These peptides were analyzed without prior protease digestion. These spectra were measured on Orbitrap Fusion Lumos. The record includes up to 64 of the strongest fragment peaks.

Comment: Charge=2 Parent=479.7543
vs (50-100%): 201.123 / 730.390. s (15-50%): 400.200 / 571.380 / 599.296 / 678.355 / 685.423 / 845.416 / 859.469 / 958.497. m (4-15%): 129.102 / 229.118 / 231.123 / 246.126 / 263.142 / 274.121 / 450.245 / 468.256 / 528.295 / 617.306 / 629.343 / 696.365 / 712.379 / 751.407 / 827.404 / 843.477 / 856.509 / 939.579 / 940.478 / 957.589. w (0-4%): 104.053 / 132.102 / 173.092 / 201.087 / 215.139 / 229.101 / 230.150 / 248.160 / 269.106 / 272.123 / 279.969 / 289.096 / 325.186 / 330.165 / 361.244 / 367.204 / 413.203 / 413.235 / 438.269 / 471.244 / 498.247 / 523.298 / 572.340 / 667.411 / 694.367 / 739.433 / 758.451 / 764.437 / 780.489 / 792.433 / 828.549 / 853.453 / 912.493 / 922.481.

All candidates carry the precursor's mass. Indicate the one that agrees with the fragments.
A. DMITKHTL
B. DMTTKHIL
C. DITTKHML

Answer C: DITTKHML.

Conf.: confident
Annotation: 730.390 = y6 | 201.123 = a2 | 958.497 = precursor | 678.355 = b6-H2O | 400.200 = y3 | 229.118 = b2 | 629.343 = y5 | 696.365 = b6 | 827.404 = b7 | 712.379 = y6-H2O | 843.477 = y7 | 528.295 = y4 | 468.256 = internal TTKH | 263.142 = y2 | 104.053 = imm(M) | 269.106 = internal HM | 330.165 = b3 | 132.102 = y1 | 471.244 = precursor-NH3 2+ | 498.247 = internal TKHM | 230.150 = internal TK | 215.139 = internal IT | 413.203 = b4-H2O | 413.235 = y7-H2O 2+